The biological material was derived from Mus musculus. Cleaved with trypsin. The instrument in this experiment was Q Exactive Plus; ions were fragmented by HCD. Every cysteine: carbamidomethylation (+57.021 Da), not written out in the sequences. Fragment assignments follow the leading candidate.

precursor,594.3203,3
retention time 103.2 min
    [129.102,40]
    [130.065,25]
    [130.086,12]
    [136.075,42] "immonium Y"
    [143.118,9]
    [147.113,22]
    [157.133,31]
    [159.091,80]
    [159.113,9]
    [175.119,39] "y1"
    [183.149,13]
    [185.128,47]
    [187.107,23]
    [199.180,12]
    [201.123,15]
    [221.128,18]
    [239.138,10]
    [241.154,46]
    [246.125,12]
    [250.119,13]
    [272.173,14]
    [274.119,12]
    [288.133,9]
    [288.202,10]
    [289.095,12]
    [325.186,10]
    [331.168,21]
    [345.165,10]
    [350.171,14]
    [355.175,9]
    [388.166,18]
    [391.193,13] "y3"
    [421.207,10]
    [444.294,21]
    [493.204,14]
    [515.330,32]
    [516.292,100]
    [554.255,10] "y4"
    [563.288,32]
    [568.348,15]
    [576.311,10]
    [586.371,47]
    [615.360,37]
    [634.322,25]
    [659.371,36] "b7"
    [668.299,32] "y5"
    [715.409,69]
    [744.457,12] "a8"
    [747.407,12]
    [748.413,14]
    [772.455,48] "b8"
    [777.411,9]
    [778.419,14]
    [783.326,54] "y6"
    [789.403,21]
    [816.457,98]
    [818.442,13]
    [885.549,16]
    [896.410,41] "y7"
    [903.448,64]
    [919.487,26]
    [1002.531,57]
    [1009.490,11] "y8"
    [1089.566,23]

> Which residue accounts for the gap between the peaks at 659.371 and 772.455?
A gap of 113.084 fits leucine or isoleucine (L/I), residue mass 113.084.

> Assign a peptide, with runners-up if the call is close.
1. KVTSSGVLLLDNYTDR, probability 99%

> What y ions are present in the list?
y1, y3, y4, y5, y6, y7 and y8.

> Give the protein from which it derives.
Phosphodiesterase (Pde4b, B1AWC9), residues 537 to 552.

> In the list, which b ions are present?
b7 and b8.

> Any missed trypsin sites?
The enzyme failed to cut after K1, giving a count of 1.